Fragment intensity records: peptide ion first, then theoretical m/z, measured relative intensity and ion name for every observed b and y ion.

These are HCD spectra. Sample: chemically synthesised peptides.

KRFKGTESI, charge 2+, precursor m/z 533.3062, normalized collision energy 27
132.102(5) = y1;219.134(22) = y2;285.203(4) = b2;348.177(3) = y3;359.722(4) = b6^2;424.243(68) = b7^2;449.224(2) = y4;467.759(100) = b8^2;469.259(3) = y8^2;506.246(2) = y5;
560.367(16) = b4;617.388(3) = b5;634.341(2) = y6;718.436(6) = b6;781.409(5) = y7;847.478(26) = b7;934.510(4) = b8;937.510(6) = y8

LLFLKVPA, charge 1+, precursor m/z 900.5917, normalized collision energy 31
187.108(6) = y2;227.175(30) = b2;374.244(76) = b3;414.271(3) = y4;487.328(23) = b4;615.423(16) = b5;714.491(100) = b6;811.544(2) = b7

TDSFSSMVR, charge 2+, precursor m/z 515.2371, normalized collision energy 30
175.119(12) = y1;217.082(57) = b2;274.187(4) = y2;304.114(16) = b3;405.228(5) = y3;492.260(25) = y4;579.292(91) = y5;726.360(40) = y6;813.392(100) = y7;928.419(16) = y8

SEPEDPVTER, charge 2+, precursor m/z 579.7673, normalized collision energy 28
175.119(1) = y1;217.082(8) = b2;405.209(1) = y3;471.730(100) = y8^2;601.330(23) = y5;716.357(14) = y6;845.400(7) = y7;942.453(23) = y8

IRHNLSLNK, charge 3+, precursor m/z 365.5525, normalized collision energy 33
147.113(21) = y1;204.129(12) = b3^2;261.156(100) = y2;270.192(36) = b2;317.693(18) = b5^2;361.209(19) = b6^2;374.240(16) = y3;407.251(61) = b3;461.272(33) = y4;491.283(3) = y8^2;
521.294(70) = b4;574.356(4) = y5;634.378(6) = b5;688.399(2) = y6;721.410(19) = b6;834.494(3) = b7

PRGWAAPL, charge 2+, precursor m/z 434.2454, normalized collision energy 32
132.102(6) = y1;229.155(100) = y2;249.135(1) = b4^2;254.161(5) = b2;284.653(1) = b5^2;300.192(1) = y3;368.698(1) = b7^2;497.262(4) = b4;568.299(23) = b5;639.336(72) = b6

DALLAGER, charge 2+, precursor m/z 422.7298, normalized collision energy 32
175.119(15) = y1;187.071(38) = b2;273.156(2) = y5^2;300.155(30) = b3;304.162(2) = y2;361.183(27) = y3;413.239(3) = b4;432.220(100) = y4;545.304(94) = y5;658.388(27) = y6

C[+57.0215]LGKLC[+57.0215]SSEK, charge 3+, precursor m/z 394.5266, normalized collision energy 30
147.113(47) = y1;274.122(15) = b2;362.171(3) = y6^2;363.187(12) = y3;426.218(17) = y7^2;450.219(34) = y4;454.729(100) = y8^2;459.238(9) = b4;511.271(28) = y9^2;572.323(4) = b5;
610.250(61) = y5;723.334(96) = y6;851.429(3) = y7;908.451(14) = y8